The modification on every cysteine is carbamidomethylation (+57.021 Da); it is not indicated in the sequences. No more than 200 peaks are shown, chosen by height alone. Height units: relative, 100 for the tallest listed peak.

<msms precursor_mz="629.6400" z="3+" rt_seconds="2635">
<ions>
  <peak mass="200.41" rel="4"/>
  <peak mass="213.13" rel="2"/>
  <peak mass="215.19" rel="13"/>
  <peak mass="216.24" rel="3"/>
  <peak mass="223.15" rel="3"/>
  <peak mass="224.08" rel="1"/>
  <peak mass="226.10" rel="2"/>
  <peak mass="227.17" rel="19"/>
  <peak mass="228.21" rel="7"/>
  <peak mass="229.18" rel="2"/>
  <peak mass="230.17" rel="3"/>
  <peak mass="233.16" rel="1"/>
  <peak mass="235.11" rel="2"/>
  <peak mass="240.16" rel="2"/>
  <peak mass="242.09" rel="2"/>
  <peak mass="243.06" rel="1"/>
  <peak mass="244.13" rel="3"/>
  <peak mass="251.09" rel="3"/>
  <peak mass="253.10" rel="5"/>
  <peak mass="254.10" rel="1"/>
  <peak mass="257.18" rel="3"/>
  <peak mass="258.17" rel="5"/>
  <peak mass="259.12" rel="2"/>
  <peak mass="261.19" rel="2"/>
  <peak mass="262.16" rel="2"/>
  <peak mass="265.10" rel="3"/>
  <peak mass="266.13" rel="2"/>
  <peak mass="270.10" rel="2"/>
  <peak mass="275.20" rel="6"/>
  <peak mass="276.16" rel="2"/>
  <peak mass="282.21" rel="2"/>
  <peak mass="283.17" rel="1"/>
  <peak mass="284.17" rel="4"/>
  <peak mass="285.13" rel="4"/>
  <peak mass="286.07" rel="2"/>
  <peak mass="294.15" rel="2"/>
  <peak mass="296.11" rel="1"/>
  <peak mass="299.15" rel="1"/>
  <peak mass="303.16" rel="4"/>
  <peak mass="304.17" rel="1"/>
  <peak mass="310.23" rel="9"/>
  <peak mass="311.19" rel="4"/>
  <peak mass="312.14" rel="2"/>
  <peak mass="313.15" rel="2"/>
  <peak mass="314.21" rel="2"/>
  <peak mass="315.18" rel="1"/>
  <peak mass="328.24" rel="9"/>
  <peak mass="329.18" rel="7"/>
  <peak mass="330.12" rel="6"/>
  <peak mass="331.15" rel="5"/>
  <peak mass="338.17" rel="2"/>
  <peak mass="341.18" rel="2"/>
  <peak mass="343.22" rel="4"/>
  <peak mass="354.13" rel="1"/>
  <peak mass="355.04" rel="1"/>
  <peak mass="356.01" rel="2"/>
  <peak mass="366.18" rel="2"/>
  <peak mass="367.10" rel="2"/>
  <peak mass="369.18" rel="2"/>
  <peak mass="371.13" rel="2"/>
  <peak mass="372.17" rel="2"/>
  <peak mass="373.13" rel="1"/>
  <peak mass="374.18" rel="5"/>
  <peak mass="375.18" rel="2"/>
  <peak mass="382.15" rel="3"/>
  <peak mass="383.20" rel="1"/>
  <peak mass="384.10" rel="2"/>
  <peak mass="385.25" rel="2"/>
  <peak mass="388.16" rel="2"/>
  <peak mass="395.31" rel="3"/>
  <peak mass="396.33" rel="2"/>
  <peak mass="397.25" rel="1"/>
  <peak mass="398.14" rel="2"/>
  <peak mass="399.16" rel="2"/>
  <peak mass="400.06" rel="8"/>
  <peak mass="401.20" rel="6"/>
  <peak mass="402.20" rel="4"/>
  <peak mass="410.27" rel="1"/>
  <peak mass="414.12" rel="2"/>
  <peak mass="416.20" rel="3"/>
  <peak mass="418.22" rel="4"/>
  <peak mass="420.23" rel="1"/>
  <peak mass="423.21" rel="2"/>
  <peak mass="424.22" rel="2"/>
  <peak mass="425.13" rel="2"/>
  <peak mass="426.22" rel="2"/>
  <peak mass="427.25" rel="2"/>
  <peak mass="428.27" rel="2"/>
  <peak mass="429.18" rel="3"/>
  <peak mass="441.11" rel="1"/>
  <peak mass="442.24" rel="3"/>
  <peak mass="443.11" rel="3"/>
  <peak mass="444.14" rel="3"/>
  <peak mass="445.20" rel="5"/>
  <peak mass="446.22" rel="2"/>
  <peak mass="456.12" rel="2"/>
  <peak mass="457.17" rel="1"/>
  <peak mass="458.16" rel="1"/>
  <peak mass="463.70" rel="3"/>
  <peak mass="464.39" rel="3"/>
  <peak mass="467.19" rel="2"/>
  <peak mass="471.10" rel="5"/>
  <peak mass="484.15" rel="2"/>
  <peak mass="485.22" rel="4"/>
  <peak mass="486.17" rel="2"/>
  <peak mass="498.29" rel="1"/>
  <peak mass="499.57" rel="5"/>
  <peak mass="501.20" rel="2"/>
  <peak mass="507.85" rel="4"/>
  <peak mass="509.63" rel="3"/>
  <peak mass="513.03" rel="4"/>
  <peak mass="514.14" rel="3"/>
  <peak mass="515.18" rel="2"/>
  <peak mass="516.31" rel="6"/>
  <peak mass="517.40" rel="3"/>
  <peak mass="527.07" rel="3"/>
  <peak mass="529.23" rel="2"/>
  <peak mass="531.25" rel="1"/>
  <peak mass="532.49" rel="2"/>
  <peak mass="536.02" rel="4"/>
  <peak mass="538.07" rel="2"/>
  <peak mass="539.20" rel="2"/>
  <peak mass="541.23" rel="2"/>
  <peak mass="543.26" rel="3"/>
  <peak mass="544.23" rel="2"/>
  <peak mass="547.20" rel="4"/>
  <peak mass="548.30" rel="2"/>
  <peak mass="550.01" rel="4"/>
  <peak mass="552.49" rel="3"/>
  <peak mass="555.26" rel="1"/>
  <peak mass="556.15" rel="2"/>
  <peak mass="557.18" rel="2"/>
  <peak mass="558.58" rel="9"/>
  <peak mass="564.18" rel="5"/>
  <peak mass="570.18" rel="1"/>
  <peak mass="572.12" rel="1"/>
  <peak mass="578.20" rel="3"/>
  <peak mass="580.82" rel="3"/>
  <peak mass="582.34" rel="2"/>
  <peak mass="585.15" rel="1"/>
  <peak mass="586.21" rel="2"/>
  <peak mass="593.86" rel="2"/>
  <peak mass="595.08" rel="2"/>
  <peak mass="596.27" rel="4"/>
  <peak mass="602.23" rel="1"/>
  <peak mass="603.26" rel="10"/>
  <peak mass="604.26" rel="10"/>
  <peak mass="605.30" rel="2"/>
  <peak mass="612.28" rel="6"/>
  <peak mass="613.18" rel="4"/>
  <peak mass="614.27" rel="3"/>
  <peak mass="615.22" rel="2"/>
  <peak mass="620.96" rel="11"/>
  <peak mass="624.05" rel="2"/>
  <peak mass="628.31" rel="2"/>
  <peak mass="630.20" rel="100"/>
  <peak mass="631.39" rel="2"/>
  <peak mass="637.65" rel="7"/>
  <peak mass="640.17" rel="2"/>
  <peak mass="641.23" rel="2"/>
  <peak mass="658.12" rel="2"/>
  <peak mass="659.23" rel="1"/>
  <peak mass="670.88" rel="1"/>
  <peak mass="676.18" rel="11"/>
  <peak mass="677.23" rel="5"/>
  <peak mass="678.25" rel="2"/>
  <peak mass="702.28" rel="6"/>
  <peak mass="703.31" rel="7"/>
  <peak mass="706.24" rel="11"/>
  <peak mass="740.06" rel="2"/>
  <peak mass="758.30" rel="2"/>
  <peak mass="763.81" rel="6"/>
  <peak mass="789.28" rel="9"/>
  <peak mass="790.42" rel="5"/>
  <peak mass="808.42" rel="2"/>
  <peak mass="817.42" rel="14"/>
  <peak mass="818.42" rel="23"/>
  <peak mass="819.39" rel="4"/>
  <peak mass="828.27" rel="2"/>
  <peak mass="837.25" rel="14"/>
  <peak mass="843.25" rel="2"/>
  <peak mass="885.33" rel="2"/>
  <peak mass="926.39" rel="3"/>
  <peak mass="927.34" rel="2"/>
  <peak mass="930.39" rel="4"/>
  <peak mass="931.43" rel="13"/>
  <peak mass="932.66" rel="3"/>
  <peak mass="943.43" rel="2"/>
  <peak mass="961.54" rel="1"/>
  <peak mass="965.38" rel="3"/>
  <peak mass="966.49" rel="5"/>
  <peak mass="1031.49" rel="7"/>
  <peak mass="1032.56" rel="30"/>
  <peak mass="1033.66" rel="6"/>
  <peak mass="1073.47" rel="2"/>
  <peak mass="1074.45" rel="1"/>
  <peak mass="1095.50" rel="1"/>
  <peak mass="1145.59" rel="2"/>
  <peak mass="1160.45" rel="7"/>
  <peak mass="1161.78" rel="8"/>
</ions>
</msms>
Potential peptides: {"TLFDHISFHIEENER": "near certain, 99%"}
Modified residues: none | Formula: C84H123N23O27 | Share of listed intensity explained: 13% | Bonds covered: 9 of 14 | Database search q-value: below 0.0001 | Protein match: Uncharacterized ABC transporter ATP-binding protein YfmR (yfmR, O06476) | Location: 17-31 | Taxon: Bacillus subtilis | Observed mass: 1885.898 Da | Order not shown by the fragments: T1-L2, F3-D4, H5-I6, N13-R15
Fragment assignments:
* 418.22 = y3
* 547.20 = y4
* 676.18 = y5
* 789.28 = y6
* 926.39 = y7
* 463.70 = y7^2+
* 1073.47 = y8
* 1160.45 = y9
* 580.82 = y9^2+
* 706.24 = y11^2+
* 837.25 = y13^2+
* 215.19 = b2
* 550.01 = b9^2+
* 548.30 = y4 iso1
* 677.23 = y5 iso1
* 790.42 = y6 iso1
* 927.34 = y7 iso1
* 1074.45 = y8 iso1

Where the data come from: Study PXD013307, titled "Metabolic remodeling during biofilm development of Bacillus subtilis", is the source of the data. The biological source of the sample is Bacillus subtilis subsp. subtilis NCIB 3610 = ATCC 6051 = DSM 10. Sample details: strain: NCIB 3610; material: pellicle biofilm cells; time: 28 h. Cleavage enzyme: trypsin. Fragmentation mode: HCD. Expect fragment mass errors of up to 0.5 m/z.